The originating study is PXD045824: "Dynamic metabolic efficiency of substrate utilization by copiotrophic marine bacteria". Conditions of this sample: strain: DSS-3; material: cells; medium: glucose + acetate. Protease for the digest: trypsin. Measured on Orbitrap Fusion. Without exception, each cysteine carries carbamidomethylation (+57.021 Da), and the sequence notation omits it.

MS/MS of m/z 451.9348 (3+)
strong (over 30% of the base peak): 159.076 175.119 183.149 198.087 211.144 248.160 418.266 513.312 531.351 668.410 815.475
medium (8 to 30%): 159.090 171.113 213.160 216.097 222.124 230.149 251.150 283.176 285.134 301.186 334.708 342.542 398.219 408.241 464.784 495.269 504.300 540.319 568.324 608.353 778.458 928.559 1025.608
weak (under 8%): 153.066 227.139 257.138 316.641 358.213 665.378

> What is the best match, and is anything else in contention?
GTGLPLFHLGLTK
Estimated confidence: confident, 99%
Could also be: nothing close

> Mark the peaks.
{"248.160": "y2+", "418.266": "y4+", "531.351": "y5+", "668.410": "y6+", "334.708": "y6++", "815.475": "y7+", "408.241": "y7++", "928.559": "y8+", "464.784": "y8++", "1025.608": "y9+", "513.312": "y9++", "159.076": "b2+", "216.097": "b3+", "230.149": "y2-H2O+", "504.300": "y9-H2O++", "198.087": "b3-H2O+", "171.113": "internal GL", "183.149": "internal LP-CO", "211.144": "internal LP", "251.150": "internal HL", "257.138": "internal FH-CO", "285.134": "internal FH", "358.213": "internal PLF", "398.219": "internal LFH", "495.269": "internal PLFH", "608.353": "internal PLFHL", "665.378": "internal PLFHLG"}

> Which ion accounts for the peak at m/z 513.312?
That peak, m/z 513.312, is y9++: the last 9 residues (PLFHLGLTK), charge 2+.

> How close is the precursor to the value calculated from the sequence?
The computed m/z is 451.9345; the error is therefore +0.7 ppm.